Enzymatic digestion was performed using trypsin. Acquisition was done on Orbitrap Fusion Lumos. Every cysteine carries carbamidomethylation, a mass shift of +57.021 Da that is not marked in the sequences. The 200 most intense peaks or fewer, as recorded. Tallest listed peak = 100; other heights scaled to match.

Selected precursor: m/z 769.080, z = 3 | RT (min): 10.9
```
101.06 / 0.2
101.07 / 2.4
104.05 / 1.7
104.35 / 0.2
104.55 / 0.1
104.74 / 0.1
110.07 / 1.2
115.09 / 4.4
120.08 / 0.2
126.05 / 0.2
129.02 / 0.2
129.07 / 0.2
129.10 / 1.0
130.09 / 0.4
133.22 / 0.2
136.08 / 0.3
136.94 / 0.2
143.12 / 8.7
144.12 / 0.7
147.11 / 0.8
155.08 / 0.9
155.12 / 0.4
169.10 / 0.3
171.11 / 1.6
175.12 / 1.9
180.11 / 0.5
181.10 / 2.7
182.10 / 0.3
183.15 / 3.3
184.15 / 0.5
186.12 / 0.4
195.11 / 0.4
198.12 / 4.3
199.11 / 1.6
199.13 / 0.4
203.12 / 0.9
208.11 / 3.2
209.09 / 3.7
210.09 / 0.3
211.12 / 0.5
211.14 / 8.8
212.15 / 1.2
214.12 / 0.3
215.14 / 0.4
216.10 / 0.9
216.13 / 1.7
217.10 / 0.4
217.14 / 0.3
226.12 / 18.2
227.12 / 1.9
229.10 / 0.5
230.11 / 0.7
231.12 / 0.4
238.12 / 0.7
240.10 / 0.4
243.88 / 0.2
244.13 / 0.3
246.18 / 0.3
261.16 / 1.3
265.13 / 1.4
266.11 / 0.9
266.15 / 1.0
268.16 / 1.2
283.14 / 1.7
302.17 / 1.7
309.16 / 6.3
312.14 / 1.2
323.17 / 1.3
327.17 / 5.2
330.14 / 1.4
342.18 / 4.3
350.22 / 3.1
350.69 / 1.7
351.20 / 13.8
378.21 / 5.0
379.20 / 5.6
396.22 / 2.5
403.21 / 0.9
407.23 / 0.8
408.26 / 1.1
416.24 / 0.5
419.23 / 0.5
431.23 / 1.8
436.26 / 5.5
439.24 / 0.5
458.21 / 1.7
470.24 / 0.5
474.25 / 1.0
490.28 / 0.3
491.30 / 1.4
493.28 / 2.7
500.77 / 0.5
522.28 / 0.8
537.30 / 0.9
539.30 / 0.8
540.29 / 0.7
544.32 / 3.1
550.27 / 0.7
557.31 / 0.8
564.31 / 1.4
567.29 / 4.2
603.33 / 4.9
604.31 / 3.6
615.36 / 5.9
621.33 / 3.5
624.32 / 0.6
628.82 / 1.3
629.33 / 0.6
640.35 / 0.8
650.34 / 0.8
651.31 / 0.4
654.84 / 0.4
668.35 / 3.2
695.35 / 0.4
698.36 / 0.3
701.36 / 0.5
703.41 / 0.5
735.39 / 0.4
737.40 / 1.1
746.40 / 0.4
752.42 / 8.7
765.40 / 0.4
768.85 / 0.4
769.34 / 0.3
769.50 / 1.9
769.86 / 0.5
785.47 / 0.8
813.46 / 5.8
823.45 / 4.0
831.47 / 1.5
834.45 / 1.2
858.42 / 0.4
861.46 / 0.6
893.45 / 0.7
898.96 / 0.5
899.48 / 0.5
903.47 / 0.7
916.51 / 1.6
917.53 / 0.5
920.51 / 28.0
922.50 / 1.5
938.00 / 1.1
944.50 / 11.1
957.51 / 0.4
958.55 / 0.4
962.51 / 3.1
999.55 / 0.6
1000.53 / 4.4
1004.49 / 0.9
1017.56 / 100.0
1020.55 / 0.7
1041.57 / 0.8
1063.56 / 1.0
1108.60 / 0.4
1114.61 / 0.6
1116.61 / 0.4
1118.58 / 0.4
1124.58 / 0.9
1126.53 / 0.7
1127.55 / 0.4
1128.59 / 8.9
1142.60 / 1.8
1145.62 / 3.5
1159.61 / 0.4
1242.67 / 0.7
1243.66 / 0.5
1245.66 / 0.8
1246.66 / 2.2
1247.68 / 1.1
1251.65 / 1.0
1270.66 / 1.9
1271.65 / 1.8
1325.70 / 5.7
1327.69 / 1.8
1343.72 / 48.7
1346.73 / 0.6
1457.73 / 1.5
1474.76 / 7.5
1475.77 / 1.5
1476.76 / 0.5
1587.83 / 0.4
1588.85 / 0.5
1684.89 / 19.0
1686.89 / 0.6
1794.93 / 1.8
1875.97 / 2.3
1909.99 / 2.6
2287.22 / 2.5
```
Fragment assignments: {"175.12": "y1 +R", "431.23": "y3 +QQ", "544.32": "y4 +L", "615.36": "y5 +A", "752.42": "y6 +H", "823.45": "y7 +A", "920.51": "y8 +P", "1017.56": "y9 +P", "1145.62": "y10 +Q", "1246.66": "y11 +T", "1343.72": "y12 +P", "1474.76": "y13 +M", "1587.83": "y14 +L", "1684.89": "y15 +P", "1909.99": "y17 +PQ", "226.12": "b2 +QP", "283.14": "b3 +G", "396.22": "b4 +L", "493.28": "b5 +P", "621.33": "b6 +Q", "831.47": "b8 +PL", "962.51": "b9 +M", "938.00": "b18(2+)", "735.39": "y6-NH3", "903.47": "y8-NH3", "1000.53": "y9-NH3", "500.77": "y9-NH3(2+)", "1128.59": "y10-NH3", "1325.70": "y12-H2O", "1457.73": "y13-NH3", "1794.93": "y16-H2O", "208.11": "b2-H2O", "209.09": "b2-NH3", "265.13": "b3-H2O", "266.11": "b3-NH3", "378.21": "b4-H2O", "379.20": "b4-NH3", "603.33": "b6-H2O", "604.31": "b6-NH3", "701.36": "b7-NH3", "813.46": "b8-H2O", "944.50": "b9-H2O", "1142.60": "b11-H2O", "1270.66": "b12-H2O", "101.07": "a1", "198.12": "a2", "143.12": "internal GL-CO", "155.08": "internal PG", "169.10": "internal PA", "171.11": "internal GL", "181.10": "internal PT-H2O", "183.15": "internal LP-CO", "195.11": "internal PP", "199.11": "internal PT", "211.14": "internal LP", "229.10": "internal MP", "230.11": "internal TQ", "266.15": "internal PPA", "268.16": "internal PGL", "309.16": "internal PTQ-H2O", "323.17": "internal PQP", "327.17": "internal PTQ", "342.18": "internal PLM", "403.21": "internal PPAH", "436.26": "internal LPQP", "439.24": "internal PLMP", "458.21": "internal MPTQ", "470.24": "internal QPLM", "474.25": "internal PPAHA", "567.29": "internal PQPLM", "668.35": "internal PLMPTQ", "104.05": "imm(M)", "110.07": "imm(H)", "144.12": "internal GL-CO 13C", "182.10": "internal PT-H2O 13C", "184.15": "internal LP-CO 13C", "199.13": "a2 13C", "210.09": "b2-NH3 13C", "212.15": "internal LP 13C", "227.12": "b2 13C", "1475.77": "y13 13C", "1476.76": "y13 13C2"}
ID: QPGLPQPLMPTQPPAHALQQR
Match probability: 0.99
Molecular formula: C102H165N31O28S
Monoisotopic mass: 2304.2161 Da
Intensity explained: 82%
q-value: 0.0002
Residues the ladder does not order: Q1-P2